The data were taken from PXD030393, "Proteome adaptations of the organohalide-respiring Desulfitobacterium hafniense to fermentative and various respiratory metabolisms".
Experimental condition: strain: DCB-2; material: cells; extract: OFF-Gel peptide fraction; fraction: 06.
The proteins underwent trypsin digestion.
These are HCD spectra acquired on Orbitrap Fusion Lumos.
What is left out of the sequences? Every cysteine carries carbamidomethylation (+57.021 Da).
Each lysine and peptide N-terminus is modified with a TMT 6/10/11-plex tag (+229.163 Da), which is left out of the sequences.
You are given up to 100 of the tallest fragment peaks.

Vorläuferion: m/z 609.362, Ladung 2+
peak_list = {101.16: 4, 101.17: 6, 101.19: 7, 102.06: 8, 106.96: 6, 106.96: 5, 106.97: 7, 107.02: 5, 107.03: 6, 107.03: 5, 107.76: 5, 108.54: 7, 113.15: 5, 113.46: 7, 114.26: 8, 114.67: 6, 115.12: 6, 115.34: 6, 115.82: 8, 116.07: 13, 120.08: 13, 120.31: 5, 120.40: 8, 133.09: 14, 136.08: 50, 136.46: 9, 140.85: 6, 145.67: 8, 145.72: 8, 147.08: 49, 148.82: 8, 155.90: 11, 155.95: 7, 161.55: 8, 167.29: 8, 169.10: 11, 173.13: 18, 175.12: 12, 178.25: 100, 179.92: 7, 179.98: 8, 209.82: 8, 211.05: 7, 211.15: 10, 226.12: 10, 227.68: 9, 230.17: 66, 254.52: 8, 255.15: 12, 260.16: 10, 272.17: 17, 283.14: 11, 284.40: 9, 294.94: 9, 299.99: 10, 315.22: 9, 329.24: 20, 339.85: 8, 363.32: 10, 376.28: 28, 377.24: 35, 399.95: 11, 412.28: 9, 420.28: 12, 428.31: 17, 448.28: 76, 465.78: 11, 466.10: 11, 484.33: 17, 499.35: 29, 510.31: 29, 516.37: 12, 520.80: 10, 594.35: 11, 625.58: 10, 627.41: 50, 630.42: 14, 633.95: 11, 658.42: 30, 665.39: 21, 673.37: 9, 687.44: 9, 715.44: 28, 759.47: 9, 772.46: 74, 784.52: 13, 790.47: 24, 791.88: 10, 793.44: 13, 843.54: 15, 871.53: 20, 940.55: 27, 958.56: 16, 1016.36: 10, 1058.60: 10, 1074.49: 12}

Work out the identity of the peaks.
| m/z | ion |
|---|---|
| 147.08 | y1 +Q |
| 260.16 | y2 +I |
| 377.24 | b1 +F |
| 448.28 | b2 +A |
| 658.42 | b4 +PL |
| 715.44 | b5 +G |
| 772.46 | b6 +G |
| 871.53 | b7 +V |
| 958.56 | b8 +S |
| 940.55 | b8-18 |
| 420.28 | a2 |
| 630.42 | a4 |
| 687.44 | a5 |
| 843.54 | a7 |
| 120.08 | immonium F |
| 230.17 | cleaved tag |

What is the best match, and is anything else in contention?
1. FAPLGGVSIQ	almost certain

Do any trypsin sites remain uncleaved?
No.

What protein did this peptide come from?
Peptidase M42 family protein (Dhaf_2766, B8FX71), residues 87 to 96.

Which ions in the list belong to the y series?
y1 and y2.